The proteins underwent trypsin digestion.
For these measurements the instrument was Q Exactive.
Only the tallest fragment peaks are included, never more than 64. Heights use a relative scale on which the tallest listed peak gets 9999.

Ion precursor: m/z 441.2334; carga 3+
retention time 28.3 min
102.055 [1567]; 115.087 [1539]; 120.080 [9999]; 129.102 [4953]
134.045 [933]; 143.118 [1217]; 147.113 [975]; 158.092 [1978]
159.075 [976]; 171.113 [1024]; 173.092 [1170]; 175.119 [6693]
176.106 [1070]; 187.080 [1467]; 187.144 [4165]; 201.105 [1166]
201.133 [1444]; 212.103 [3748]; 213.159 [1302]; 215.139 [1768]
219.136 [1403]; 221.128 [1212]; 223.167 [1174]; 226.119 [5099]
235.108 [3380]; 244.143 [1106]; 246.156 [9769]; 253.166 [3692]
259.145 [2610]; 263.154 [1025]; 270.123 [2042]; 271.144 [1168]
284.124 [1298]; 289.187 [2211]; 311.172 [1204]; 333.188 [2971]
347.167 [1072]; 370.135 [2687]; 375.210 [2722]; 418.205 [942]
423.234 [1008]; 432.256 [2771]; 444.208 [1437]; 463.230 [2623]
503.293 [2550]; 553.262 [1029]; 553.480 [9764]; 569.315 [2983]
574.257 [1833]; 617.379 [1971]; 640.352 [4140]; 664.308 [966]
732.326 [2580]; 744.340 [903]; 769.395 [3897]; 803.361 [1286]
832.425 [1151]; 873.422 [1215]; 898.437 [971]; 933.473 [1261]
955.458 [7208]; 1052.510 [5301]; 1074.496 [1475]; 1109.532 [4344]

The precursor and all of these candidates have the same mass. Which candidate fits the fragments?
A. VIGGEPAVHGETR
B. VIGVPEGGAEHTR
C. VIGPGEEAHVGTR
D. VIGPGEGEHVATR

(C)

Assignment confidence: confident
Ion assignments: 102.055 (E immonium) | 158.092 (y1-NH3+) | 175.119 (y1+) | 212.103 (internal GPG) | 213.159 (b2+) | 284.124 (internal PGE) | 333.188 (y3+) | 432.256 (y4+) | 569.315 (y5+) | 640.352 (y6+) | 769.395 (y7+) | 898.437 (y8+) | 955.458 (y9+) | 1052.510 (y10+) | 1109.532 (y11+)